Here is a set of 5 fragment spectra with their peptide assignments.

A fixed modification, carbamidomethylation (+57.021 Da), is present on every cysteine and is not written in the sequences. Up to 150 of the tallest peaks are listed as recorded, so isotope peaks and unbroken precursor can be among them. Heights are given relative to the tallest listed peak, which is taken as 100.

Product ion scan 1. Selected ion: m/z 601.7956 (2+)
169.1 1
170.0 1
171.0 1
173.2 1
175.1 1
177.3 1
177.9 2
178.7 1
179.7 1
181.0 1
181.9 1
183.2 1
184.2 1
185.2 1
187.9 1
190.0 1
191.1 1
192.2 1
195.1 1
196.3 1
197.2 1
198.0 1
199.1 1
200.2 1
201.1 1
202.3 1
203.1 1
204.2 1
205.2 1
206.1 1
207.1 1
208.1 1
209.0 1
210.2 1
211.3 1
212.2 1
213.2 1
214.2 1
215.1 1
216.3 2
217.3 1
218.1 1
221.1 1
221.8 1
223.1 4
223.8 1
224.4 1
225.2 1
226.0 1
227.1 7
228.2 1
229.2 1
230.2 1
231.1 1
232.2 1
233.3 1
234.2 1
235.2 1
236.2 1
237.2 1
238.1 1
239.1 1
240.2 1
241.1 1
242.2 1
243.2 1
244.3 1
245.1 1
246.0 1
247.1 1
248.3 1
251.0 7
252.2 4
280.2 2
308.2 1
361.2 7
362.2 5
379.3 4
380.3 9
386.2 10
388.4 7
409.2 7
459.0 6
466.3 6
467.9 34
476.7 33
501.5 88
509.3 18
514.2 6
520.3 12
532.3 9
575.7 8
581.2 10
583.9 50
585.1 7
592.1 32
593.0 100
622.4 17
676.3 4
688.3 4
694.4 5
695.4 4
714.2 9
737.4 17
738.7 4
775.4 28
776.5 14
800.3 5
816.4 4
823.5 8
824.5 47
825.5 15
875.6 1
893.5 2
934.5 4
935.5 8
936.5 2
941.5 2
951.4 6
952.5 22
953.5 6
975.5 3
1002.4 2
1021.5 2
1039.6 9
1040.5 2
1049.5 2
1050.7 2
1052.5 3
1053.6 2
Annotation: 223.1 = a2, 251.0 = b2, 252.2 = y2, 361.2 = b3-H2O, 379.3 = b3, 380.3 = y3, 466.3 = b4, 467.9 = y8-H2O++, 476.7 = y8++, 509.3 = y4, 520.3 = y9++, 581.2 = b5, 593.0 = precursor-H2O++, 622.4 = y5, 676.3 = b6-H2O, 694.4 = b6, 737.4 = y6, 823.5 = b7, 824.5 = y7, 825.5 = y7 M+1, 935.5 = y8-NH3, 936.5 = y8-NH3 M+1, 951.4 = b8, 952.5 = y8, 953.5 = y8 M+1, 1021.5 = y9-H2O, 1039.6 = y9, 1040.5 = y9 M+1, 1052.5 = b9, 1053.6 = b9 M+1
Candidate sequences:
1. YSQSDLEQTK[+4.0251], 99%
PTMs: a SILAC label on K10

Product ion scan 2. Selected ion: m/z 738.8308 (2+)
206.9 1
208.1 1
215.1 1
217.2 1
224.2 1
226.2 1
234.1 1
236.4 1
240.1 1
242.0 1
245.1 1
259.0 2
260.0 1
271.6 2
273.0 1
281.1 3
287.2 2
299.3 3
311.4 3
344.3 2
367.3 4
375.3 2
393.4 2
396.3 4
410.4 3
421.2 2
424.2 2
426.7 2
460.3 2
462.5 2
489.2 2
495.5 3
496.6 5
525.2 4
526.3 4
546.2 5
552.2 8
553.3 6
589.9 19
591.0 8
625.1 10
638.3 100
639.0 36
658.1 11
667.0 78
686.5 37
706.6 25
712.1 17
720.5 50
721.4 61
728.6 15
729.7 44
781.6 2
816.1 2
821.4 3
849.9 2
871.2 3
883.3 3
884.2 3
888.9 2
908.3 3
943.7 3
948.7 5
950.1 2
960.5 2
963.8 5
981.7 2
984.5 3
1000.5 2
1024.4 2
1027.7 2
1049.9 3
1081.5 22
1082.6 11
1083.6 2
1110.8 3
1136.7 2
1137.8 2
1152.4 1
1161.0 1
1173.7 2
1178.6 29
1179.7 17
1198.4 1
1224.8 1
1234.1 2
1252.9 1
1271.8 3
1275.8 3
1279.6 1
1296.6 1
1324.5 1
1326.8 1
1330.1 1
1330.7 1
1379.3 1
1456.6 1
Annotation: 281.1 = b4-H2O, 299.3 = b4, 367.3 = y3, 396.3 = b5, 589.9 = y10++, 625.1 = y5, 638.3 = y11++, 658.1 = y12-H2O++, 667.0 = y12++, 729.7 = precursor-H2O++, 883.3 = y7, 981.7 = b10, 984.5 = y8, 1081.5 = y9, 1082.6 = y9 M+1, 1178.6 = y10, 1179.7 = y10 M+1, 1275.8 = y11
Candidate sequences:
1. GSGPPPTEEEEGER[+6.0201], 99%
PTMs: a heavy SILAC label on R14

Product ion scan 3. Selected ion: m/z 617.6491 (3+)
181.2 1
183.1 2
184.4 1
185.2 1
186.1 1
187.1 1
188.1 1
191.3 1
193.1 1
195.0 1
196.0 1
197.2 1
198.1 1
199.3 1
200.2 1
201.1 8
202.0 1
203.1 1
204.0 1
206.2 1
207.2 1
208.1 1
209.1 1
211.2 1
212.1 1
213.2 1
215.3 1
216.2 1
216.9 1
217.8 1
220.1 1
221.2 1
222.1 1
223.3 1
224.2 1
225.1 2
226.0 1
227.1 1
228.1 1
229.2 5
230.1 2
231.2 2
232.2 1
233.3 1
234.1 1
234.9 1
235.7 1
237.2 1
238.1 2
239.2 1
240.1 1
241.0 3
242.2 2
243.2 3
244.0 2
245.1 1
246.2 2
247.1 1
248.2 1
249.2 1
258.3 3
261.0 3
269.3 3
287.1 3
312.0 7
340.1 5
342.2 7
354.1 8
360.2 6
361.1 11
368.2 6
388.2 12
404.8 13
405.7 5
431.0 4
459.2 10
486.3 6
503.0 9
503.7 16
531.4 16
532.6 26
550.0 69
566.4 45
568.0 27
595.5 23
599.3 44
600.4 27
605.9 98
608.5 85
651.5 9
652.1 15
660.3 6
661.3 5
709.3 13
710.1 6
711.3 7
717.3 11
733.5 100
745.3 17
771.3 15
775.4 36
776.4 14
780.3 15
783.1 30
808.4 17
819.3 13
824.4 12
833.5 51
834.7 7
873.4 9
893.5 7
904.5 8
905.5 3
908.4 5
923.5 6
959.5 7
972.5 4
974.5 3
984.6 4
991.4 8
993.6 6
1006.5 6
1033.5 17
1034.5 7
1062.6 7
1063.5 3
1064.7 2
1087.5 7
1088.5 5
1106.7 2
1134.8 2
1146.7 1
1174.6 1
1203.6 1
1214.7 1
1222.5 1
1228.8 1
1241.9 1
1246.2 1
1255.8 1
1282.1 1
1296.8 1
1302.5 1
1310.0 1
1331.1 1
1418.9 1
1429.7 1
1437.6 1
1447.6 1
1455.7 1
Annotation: 269.3 = b3-H2O, 287.1 = b3, 368.2 = b4-H2O, 566.4 = y10++, 568.0 = b16+++, 652.1 = y12++, 733.5 = y13++, 783.1 = y14++, 824.4 = y7-NH3 or y15-H2O++, 833.5 = y15++, 923.5 = b9
Candidate sequences:
1. ANTVYGLGFSSEHHLSK[+4.0251], 99%
PTMs: a SILAC label on K17

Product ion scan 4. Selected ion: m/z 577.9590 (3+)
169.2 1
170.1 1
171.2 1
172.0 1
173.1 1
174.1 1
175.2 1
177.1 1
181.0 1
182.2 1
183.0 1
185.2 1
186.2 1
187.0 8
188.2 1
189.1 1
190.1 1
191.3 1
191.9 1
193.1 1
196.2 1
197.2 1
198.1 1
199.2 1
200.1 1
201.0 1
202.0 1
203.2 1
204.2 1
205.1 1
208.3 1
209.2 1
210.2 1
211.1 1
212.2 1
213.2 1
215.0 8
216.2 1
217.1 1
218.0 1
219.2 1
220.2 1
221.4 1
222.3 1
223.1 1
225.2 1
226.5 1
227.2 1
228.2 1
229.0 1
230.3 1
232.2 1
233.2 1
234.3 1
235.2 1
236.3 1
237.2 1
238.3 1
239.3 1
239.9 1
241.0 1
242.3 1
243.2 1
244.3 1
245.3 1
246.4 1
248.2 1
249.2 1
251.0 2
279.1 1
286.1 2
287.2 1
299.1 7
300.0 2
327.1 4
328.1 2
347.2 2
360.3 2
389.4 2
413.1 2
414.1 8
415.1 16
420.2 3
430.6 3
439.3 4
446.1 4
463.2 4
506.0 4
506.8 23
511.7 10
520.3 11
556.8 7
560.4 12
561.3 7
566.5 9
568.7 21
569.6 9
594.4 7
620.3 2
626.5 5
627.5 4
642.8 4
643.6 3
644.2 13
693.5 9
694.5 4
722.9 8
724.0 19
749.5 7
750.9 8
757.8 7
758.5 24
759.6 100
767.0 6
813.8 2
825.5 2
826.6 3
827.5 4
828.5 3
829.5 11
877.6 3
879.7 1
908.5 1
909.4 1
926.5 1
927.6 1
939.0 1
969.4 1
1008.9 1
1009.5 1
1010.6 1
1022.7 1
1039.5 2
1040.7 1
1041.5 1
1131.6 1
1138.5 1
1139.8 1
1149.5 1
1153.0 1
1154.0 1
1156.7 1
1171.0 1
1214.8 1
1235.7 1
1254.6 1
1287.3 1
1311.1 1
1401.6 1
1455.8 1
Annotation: 187.0 = a2, 215.0 = b2, 286.1 = b3, 446.1 = b4, 463.2 = y4-H2O, 506.8 = y14+++, 520.3 = b10++, 594.4 = y5, 626.5 = b12++, 644.2 = y12++, 693.5 = y6, 694.5 = y6 M+1, 724.0 = y13++, 759.6 = y14++, 1039.5 = b10, 1040.7 = b10 M+1
Candidate sequences:
1. DVACGANHTLVLDSQK[+4.0251], 99%
PTMs: a SILAC label on K16

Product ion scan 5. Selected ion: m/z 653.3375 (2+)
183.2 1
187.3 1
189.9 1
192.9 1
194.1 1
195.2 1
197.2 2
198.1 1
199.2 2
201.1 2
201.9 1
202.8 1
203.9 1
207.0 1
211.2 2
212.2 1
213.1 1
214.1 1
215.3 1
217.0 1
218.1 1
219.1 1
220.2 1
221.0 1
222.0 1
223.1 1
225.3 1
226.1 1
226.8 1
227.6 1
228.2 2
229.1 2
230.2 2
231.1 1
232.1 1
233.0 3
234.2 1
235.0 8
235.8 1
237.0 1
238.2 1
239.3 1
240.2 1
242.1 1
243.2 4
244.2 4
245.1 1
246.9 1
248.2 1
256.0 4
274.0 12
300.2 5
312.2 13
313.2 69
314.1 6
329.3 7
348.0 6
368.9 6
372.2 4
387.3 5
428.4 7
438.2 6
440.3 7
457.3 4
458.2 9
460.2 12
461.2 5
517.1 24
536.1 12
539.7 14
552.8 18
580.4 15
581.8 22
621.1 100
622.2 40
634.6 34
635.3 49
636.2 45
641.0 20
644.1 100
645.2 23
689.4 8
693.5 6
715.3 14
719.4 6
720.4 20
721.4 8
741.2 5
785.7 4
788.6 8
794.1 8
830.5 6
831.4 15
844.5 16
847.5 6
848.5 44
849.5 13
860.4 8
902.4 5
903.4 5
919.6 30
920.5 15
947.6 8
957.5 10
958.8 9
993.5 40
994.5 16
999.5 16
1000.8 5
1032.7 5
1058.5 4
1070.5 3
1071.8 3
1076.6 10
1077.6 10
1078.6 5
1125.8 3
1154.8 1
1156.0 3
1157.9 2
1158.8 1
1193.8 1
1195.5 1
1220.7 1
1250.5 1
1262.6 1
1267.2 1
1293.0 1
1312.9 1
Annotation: 313.2 = y2, 387.3 = b4, 428.4 = y3, 440.3 = b5-H2O, 458.2 = b5, 460.2 = y7++, 517.1 = y8++, 644.1 = precursor-H2O++, 715.3 = b7, 720.4 = y5, 721.4 = y5 M+1, 830.5 = y6-H2O, 831.4 = y6-NH3, 848.5 = y6, 849.5 = y6 M+1, 860.4 = b8-H2O, 919.6 = y7, 920.5 = y7 M+1, 993.5 = b9, 994.5 = b9 M+1, 1032.7 = y8
Candidate sequences:
1. SGELAQEYDK[+4.0251]R[+6.0201], 99%
PTMs: a SILAC label on K10 and a heavy SILAC label on R11

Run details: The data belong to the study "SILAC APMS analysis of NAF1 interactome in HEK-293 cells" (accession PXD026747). Sampled organism(s): Homo sapiens. The proteins underwent trypsin digestion. For these measurements the instrument was LTQ Orbitrap Elite. Fragments were measured at unit resolution, so match them within 0.5 m/z.